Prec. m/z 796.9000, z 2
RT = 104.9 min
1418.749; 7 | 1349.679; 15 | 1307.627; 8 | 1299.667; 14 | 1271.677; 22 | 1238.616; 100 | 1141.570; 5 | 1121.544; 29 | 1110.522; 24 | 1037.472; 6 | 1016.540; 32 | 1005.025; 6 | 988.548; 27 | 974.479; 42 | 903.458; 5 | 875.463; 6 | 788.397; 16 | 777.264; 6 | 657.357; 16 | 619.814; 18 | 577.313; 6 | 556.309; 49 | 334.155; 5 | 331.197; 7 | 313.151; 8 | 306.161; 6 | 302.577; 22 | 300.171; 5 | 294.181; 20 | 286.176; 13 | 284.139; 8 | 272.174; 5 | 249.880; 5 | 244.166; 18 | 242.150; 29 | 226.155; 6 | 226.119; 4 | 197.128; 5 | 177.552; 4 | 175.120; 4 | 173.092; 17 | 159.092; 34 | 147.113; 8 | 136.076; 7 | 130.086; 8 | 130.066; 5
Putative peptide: TAIWFWMTPQSPK
Match probability: 0.99
Formula: C77H109N17O18S; Share of listed intensity explained: 39%; Cleavages seen: 10 of 12; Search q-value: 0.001; Protein's organism: Cajanus cajan; Order taken from the database: T1-A2, P9-Q10
Ions assigned:
556.309: y5
974.479: y8
159.092: immonium W
1121.544: y9
244.166: y2
173.092: b2
788.397: y7
657.357: y6
286.176: b3
147.113: y1
313.151: internal PQS
1307.627: y10
130.086: y1-NH3
331.197: y3
226.155: y2-H2O

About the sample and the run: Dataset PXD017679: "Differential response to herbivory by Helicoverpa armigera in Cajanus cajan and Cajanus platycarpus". This one is from Cajanus cajan. Sample conditions: material: leaf. Proteins were proteolysed with trypsin. The instrument in this experiment was Q Exactive HF.